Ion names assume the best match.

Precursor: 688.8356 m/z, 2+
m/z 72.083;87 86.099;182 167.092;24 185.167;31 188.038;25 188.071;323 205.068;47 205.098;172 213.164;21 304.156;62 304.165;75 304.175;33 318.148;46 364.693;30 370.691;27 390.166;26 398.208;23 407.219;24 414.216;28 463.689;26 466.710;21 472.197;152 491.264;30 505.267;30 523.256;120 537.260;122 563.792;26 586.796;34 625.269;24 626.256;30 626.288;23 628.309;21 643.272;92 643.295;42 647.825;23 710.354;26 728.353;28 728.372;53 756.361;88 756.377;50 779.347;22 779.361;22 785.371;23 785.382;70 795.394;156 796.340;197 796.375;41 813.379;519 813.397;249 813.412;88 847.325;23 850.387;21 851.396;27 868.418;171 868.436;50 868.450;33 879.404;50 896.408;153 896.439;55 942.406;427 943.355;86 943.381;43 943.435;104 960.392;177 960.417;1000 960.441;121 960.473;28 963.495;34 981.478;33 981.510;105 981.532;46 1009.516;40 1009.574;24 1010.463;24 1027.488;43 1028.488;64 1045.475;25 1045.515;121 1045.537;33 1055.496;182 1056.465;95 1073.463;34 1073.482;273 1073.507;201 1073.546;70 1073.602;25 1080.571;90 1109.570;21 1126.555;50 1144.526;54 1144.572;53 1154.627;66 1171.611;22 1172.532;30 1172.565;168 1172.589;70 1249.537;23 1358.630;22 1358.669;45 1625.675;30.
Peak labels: imm(V) at 72.083 | imm(L/I) at 86.099 | internal-LV-CO at 185.167 | internal-GM(ox) at 205.068 | y(1) at 205.098 | internal-LV at 213.164 | y(2) at 304.165 | internal-LGM(ox) at 318.148 | b(3) at 414.216 | b(8)-NH3^2 at 472.197 | b(9)^2 at 537.260 | b(10)^2 at 586.796 | b(5)-H2O at 625.269 | b(5)-NH3 at 626.256 | b(5) at 643.272 | a(6) at 728.372 | b(6) at 756.361 | a(7) at 785.382 | b(7)-H2O at 795.394 | b(7)-NH3 at 796.375 | b(7) at 813.379 | b(8)-H2O at 942.406 | b(8)-NH3 at 943.381 | b(8) at 960.417 | y(8) at 963.495 | b(9)-CH4SO at 1009.516 | a(9) at 1045.515 | b(9)-H2O at 1055.496 | b(9)-NH3 at 1056.465 | b(9) at 1073.507 | a(10) at 1144.572 | b(10) at 1172.565
Assignment: QERDNLGM(ox)LVW (0.99)
Formula: C59H93N17O19S
Theoretical neutral mass: 1375.6554 Da
Mass error: +0.9 ppm
Explained intensity: 52%
Backbone bonds with an ion: 7 of 10
Protein's organism: Homo sapiens
Neutral mass: 1375.657 Da
Stretches of unproven order: Q1-R3, D4-N5

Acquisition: The sample comes from Homo sapiens. The study asks whether the peptide-editing chaperone tapasin focuses the MHC class I peptide repertoire toward high-affinity ligands. MHC class I peptides were eluted from 721.220 cells engineered to express tapasin and one of three closely related allomorphs: HLA-B*44:02 (tapasin dependent), HLA-B*44:05 (tapasin independent) or HLA-B*44:05 W147A (tapasin dependent). The peptides of each line were fractionated into pools and analysed by mass spectrometry. The sample: strain: LCL 721.220; material: B-lymphoblast cell line; genotype: HLA-B*44:05 W147A mutant with tapasin; extract: MHC class I immunoaffinity purified peptides, acid eluted; fraction: 4. Which protease was used? None; the peptides were measured undigested. These spectra were measured on TripleTOF 5600.